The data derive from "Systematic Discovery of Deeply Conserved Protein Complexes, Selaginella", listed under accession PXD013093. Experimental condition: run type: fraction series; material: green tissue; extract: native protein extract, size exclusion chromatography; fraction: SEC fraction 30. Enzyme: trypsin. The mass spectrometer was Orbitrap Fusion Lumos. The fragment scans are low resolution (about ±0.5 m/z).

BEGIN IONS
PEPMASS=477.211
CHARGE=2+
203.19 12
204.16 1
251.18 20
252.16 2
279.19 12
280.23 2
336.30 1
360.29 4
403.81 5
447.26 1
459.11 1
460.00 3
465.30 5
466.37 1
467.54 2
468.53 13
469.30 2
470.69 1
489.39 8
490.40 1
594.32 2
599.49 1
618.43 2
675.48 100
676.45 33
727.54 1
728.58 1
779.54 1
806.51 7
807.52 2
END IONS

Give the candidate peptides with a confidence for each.
FMGEEGQR
How sure: very strong

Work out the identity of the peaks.
y3 at 360.29 | y4 at 489.39 | y5 at 618.43 | y6 at 675.48 | y7 at 806.51 | y7++ at 403.81 | b2 at 279.19 | b3 at 336.30 | b4 at 465.30 | b5 at 594.32 | b4-H2O at 447.26 | a2 at 251.18 | precursor-H2O++ at 468.53 | b4 M+1 at 466.37 | y4 M+1 at 490.40 | y6 M+1 at 676.45 | y7 M+1 at 807.52

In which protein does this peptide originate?
etheroleic acid synthase (CYP74K2, D8S630), residues 408 to 415 (other genes whose proteins hold it: 4).